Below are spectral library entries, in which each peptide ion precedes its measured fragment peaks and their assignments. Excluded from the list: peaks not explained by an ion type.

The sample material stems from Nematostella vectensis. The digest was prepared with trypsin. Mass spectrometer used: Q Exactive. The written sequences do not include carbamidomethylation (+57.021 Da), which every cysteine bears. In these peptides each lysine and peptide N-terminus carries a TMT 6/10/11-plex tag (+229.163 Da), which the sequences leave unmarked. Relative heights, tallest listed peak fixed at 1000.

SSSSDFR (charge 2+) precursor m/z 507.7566
112.087  97 imm R-NH3
120.080  194 imm F
157.108  37 y1-H2O
158.092  132 y1-NH3
175.118  431 y1
230.169  286 cleaved tag
305.159  88 y2-NH3
317.201  54 b1
322.186  1000 y2
404.233  29 b2
463.270  23 a3
491.265  43 b3
578.295  52 b4
675.313  44 b5-H2O
693.322  582 b5
P(correct): 98%

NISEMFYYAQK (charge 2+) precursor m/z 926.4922
102.055  40 imm E
104.053  108 imm M
120.080  55 imm F
136.075  102 imm Y
230.169  1000 cleaved tag
316.216  95 a1
344.211  441 b1
376.273  280 y1
429.302  124 a2
457.296  173 b2
504.331  105 y2
544.326  107 b3
575.369  156 y3
645.370  53 a4
673.367  169 b4
738.431  111 y4
804.406  124 b5
901.493  81 y5
923.476  47 a6
951.479  150 b6
1048.554  64 y6
P(correct): 99%

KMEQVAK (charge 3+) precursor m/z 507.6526
230.169  1000 cleaved tag
376.274  302 y1
429.300  111 y2-H2O
447.311  481 y2
546.379  202 y3
559.431  225 a1
587.425  267 b1
674.444  127 y4
690.470  177 a2
718.466  123 b2
803.479  75 y5
847.508  574 b3
934.519  119 y6
947.571  328 a4
975.566  638 b4
1046.638  199 a5
1074.634  267 b5
1145.672  178 b6
P(correct): 99%

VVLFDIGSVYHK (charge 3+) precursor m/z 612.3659
110.071  298 imm H
120.080  188 imm F
136.075  277 imm Y
145.060  20 GS internal
171.112  31 IG internal
185.164  16 VL-CO internal
201.122  37 DI-CO internal
213.159  17 VL internal
229.117  23 DI internal
230.169  378 cleaved tag
240.133  35 IGS-H2O internal
258.143  18 IGS internal
263.101  78 FD internal
273.133  33 YH-CO internal
301.128  72 YH internal
301.242  59 a1
329.237  149 b1
376.185  39 LFD internal
376.274  649 y1
400.310  16 a2
428.305  217 b2
475.253  15 VLFD internal
495.321  50 y2-H2O
513.332  1000 y2
541.388  314 b3
658.384  17 y3-H2O
676.394  525 y3
688.456  122 b4
775.462  81 y4
803.482  757 b5
862.494  65 y5
916.566  92 b6
919.515  132 y6
973.587  124 b7
1032.599  42 y7
1032.617  37 a8
1042.607  129 b8-H2O
1060.618  125 b8
1141.676  35 b9-H2O
1159.683  15 b9
P(correct): 99%

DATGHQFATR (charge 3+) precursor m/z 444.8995
101.071  92 imm Q
110.071  1000 imm H
112.087  28 imm R-NH3
120.080  31 imm F
158.092  51 y1-NH3
167.092  40 GH-CO internal
173.091  21 AT internal
175.118  156 y1
195.087  24 GH internal
219.112  15 FA internal
230.169  29 cleaved tag
248.138  19 QF-CO internal
259.139  65 y2-NH3
266.123  18 HQ internal
276.133  16 QF internal
276.165  38 y2
330.175  24 y3-NH3
345.195  78 b1
347.170  12 QFA internal
388.237  30 a2
416.232  65 b2
489.284  24 a3
494.270  219 y4
499.269  44 b3-H2O
517.279  118 b3
546.306  31 a4
556.290  43 b4-H2O
574.300  416 b4
604.317  71 y5-H2O
605.300  87 y5-NH3
622.327  175 y5
683.364  178 a5
711.358  99 b5
759.386  34 y6
799.380  13 y7-NH3
811.422  15 a6
816.406  16 y7
839.416  57 b6
917.455  12 y8
P(correct): 99%

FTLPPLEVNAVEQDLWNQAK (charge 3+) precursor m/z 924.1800
102.055  79 imm E
120.081  72 imm F
158.092  39 NA-CO internal
159.091  129 imm W
171.112  38 AV internal
186.087  69 NA internal
201.123  43 EV-CO internal
211.107  38 EV-H2O internal
214.118  117 VN internal
229.118  80 EV internal
230.170  349 cleaved tag
244.092  70 QD internal
285.155  114 VNA internal
308.195  45 LPP internal
325.149  57 EVN-H2O internal
343.160  38 EVN internal
355.124  118 EQD-H2O internal
357.176  53 VEQ internal
373.134  47 EQD internal
376.275  513 y1
377.238  72 b1
409.244  35 TLPP internal
414.197  38 EVNA internal
437.239  287 PPLE internal
447.312  452 y2
478.285  252 b2
536.307  58 PPLEV internal
558.343  56 y3-NH3
563.373  96 a3
573.360  74 b3-H2O
575.370  207 y3
591.369  1000 b3
650.348  94 PPLEVN internal
672.386  75 y4-NH3
688.421  490 b4
689.412  487 y4
721.387  76 y10-H2O(2+)
785.474  272 b5
858.466  54 y5-NH3
870.565  35 a6
875.490  305 y5
898.557  352 b6
988.575  127 y6
1027.600  720 b7
1103.603  109 y7
1126.669  175 b8
1214.637  42 y8-NH3
1231.660  73 y8
1240.710  77 b9
1293.736  30 b10-H2O
1311.747  523 b10
1360.699  99 y9
1410.814  50 b11
1459.772  39 y10
P(correct): 99%